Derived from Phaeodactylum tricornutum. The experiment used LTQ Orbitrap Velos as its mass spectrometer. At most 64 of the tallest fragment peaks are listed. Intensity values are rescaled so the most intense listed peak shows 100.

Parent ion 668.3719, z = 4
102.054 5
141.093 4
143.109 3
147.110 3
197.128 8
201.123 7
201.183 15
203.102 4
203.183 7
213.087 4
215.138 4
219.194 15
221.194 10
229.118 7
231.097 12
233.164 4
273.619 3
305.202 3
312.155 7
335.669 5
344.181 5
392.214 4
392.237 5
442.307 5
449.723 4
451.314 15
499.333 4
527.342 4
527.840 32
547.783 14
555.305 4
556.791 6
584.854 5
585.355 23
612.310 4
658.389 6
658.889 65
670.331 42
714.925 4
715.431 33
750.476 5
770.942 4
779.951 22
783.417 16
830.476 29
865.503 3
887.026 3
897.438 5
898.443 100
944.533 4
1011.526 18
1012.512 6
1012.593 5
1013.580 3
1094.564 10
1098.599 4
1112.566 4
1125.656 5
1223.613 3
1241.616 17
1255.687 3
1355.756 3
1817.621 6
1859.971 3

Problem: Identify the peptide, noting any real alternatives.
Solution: (itraq8)-SYDLDITEIFDGNK(itraq8)K(itraq8) [almost certain]

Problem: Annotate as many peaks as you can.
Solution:
ion	m/z
imm E	102.05
internal IT-H2O	197.13
internal DL-CO	201.12
internal TE-CO	203.10
internal TE-H2O	213.09
internal IT	215.14
internal DL	229.12
internal TE	231.10
internal ITE	344.18
y2²⁺	442.31
y1	451.31
y3²⁺	499.33
y4²⁺	527.84
b2	555.31
y5²⁺	585.36
y6²⁺	658.89
b3	670.33
y7²⁺	715.43
y8-H2O²⁺	770.94
y8²⁺	779.95
b4	783.42
y9²⁺	830.48
y10²⁺	887.03
b5	898.44
y11²⁺	944.53
b6	1011.53
b7-H2O	1094.56
b7	1112.57
b8-H2O	1223.61
b8	1241.62

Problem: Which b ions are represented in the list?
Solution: b2, b3, b4, b5, b6, b7 and b8.

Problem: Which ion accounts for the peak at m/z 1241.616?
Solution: At m/z 1241.616 the ion is b8, which denotes the first 8 residues (SYDLDITE), charge 1+.

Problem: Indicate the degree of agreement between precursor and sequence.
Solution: The computed m/z is 668.3743; the error is therefore -3.6 ppm.